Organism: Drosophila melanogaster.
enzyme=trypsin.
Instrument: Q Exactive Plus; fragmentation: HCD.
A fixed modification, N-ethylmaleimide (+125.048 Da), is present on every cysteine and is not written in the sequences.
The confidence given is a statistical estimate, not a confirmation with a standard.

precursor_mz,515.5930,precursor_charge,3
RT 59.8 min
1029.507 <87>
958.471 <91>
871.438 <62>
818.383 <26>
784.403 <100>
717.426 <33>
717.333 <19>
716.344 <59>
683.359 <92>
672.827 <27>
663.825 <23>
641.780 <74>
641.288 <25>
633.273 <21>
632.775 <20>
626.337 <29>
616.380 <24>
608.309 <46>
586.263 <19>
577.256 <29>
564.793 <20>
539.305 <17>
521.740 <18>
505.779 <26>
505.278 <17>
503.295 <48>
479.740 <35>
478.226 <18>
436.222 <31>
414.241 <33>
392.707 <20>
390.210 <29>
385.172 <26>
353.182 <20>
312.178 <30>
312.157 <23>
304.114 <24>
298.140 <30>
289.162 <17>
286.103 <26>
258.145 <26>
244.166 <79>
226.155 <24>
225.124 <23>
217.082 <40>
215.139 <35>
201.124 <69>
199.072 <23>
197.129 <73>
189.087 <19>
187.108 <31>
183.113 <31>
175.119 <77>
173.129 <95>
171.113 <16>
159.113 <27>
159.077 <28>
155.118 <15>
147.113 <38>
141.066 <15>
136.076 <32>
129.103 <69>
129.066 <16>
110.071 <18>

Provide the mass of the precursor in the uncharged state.
Mass (neutral) 1543.757 Da, computed as (m/z − 1.00728) × 3.

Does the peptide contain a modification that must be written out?
No modifications to list.

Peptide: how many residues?
The peptide is 15 residues long.

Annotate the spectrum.
175.12 (y1); 312.18 (y2); 539.31 (y4); 626.34 (y5); 683.36 (y6); 784.40 (y7); 392.71 (y7^2); 871.44 (y8); 436.22 (y8^2); 958.47 (y9); 479.74 (y9^2); 1029.51 (y10); 564.79 (y11^2); 608.31 (y12^2); 672.83 (y13^2); 716.34 (y14^2); 201.12 (b2); 663.83 (y13-18^2); 183.11 (b2-18); 312.16 (b3-18); 173.13 (a2); 141.07 (AS-18 internal); 159.08 (AS internal); 159.11 (SV-28 internal); 171.11 (VA internal); 187.11 (SV internal); 189.09 (ST internal); 199.07 (SE-18 internal); 217.08 (SE internal); 258.15 (SVA internal); 286.10 (SES-18 internal); 304.11 (SES internal); 110.07 (imm(H))

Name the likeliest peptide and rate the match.
LSESVASSTGSNLHR (0.99)